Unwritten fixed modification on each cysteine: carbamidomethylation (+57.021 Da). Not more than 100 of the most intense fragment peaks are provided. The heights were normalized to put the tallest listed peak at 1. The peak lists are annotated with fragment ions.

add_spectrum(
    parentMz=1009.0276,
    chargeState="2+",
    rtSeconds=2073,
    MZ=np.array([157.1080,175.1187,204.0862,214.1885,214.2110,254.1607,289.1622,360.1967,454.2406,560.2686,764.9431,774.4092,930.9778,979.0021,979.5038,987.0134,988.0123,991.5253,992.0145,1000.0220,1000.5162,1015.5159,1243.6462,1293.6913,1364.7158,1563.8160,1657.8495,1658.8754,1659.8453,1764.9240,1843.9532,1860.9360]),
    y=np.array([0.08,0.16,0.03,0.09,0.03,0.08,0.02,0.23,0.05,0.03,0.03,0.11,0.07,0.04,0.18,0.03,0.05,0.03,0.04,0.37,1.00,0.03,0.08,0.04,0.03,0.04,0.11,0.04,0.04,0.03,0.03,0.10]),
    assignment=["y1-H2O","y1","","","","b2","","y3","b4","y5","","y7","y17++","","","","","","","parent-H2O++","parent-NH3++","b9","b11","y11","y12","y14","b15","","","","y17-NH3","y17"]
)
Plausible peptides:
1) RPAEAQAYKVETIAEGQR (confidence 0.99)
PTMs: none
Precursor error: +0.9 ppm
Protein match: Band 7 domain-containing protein (DPMN_008457, A0A9D4RZP2)
Location: 288-305
Taxon: Dreissena polymorpha
Observed mass: 2016.041 Da
Residues the ladder does not order: A3-E4, A5-Q6, Y8-K9, V10-E11, T12-I13, A14-E15, G16-Q17

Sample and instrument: Species: Dreissena polymorpha. For digestion, trypsin was used. Analysis was carried out on Q Exactive.